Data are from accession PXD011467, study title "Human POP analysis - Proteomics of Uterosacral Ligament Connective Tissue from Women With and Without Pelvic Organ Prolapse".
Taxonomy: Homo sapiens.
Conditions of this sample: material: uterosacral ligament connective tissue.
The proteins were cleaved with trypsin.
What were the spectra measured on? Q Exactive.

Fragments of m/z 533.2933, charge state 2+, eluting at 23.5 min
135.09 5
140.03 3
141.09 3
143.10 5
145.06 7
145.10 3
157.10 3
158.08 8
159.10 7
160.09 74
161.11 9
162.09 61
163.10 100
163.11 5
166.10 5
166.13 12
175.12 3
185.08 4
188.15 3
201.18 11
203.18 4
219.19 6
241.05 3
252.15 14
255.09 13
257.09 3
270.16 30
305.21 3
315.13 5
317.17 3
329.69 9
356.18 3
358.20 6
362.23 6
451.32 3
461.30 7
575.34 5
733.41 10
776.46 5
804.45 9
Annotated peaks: 362.23 [b1] | 461.30 [b2] | 575.34 [b3] | 733.41 [b5] | 804.45 [b6] | 145.06 [y2-H2O] | 776.46 [a6] | 305.21 [tag ion]
Proposed sequence: (itraq8)-GVNTGAVGS, leaning
Neutral mass: 1064.572 Da